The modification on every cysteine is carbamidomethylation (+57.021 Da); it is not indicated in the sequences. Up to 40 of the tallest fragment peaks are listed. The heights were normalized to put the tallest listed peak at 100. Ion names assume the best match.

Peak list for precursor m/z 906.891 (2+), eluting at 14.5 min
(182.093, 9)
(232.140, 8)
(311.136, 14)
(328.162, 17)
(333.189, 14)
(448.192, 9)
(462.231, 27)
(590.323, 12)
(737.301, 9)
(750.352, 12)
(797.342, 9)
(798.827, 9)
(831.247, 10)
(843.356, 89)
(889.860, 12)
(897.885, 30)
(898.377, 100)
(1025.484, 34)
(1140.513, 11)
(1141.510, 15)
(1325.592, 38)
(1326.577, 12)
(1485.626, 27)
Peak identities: 232.140 = y2 +GR | 333.189 = y3 +T | 462.231 = y4 +E | 590.323 = y5 +K | 750.352 = y6 +C | 1025.484 = y8 +FQ | 1140.513 = y9 +D | 1325.592 = y11 +GQ | 1485.626 = y12 +C | 328.162 = b3 +QAQ | 798.827 = y13-NH3 2+ | 182.093 = b2-H2O | 311.136 = b3-NH3 | 897.885 = p-H2O 2+ | 898.377 = p-NH3 2+ | 1141.510 = y9 isotope
Proposed sequence: QAQCGQDFQCKETGR (99%)
Modifications: only the fixed ones
Formula: C71H113N25O27S2
Share of listed intensity explained: 71%
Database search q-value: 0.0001
Order not fixed by the main ion series: Q1-Q3, G5-Q6, F8-Q9, G14-R15

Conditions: The sample was taken from Homo sapiens. Sample details: material: depleted plasma; time: baseline; treatment: none (pre-treatment); clinical group: axial spondyloarthritis, responder. Digestion was done with trypsin. The mass spectrometer was Q Exactive HF.